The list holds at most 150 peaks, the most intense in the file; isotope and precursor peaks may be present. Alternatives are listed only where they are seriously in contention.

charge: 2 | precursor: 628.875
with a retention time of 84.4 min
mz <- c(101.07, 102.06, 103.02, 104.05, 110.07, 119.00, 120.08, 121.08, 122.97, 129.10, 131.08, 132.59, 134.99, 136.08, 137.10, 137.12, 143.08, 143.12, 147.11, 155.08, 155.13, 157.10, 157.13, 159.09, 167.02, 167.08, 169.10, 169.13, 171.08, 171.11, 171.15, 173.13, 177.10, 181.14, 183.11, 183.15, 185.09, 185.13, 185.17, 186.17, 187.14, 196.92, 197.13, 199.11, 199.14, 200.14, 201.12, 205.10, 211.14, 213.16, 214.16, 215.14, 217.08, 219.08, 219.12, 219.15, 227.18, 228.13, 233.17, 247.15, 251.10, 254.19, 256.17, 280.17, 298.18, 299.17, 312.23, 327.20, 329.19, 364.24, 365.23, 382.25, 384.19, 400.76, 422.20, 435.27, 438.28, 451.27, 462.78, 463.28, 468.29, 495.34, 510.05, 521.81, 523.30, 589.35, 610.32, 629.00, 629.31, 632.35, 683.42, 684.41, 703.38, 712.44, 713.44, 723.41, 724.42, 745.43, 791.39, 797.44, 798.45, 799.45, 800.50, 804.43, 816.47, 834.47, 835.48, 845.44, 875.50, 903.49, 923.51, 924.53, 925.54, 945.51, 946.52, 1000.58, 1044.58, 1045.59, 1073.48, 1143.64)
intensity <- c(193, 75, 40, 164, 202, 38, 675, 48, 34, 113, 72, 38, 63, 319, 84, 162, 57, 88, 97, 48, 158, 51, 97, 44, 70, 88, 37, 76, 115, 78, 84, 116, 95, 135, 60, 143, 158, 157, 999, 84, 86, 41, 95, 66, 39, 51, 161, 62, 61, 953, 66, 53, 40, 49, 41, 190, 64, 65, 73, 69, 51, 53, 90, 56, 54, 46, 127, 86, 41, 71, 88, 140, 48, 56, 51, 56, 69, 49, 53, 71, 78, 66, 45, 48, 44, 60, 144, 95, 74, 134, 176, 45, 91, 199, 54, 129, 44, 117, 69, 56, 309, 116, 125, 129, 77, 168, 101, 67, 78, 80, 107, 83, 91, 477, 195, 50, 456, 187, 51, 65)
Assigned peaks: 155.13 y1 +K[+8.0142], 254.19 y2 +V, 382.25 y3 +Q, 495.34 y4 +L, 683.42 y6 +TS, 798.45 y7 +D, 945.51 y8 +F, 1044.58 y9 +V, 213.16 b2 +LV, 312.23 b3 +V, 875.50 b8, 137.12 y1-18, 364.24 y3-18, 365.23 y3-17, 185.17 a2, 101.07 Q immonium, 120.08 F immonium, 121.08 F immonium isotope, 186.17 a2 isotope, 214.16 b2 isotope, 946.52 y8 isotope, 1045.59 y9 isotope
What it could be:
- LVVFDTSLQVK[+8.0142]	0.99
Monoisotopic mass: 1255.7267 Da
Share of listed intensity explained: 41%
Backbone bonds with an ion: 8 of 10
From protein: 5'-AMP-activated protein kinase subunit gamma-1 (PRKAG1, P54619)
Residues: 48-58
Taxon: Homo sapiens
Observed mass: 1255.735 Da

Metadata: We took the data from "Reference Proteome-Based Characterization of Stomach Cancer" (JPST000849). Sample source (organism): Homo sapiens. Experimental condition: strain: SNU-16; material: cells; health: stomach cancer; fraction: fraction 6. The proteins underwent trypsin digestion. Acquisition: HCD on Q Exactive.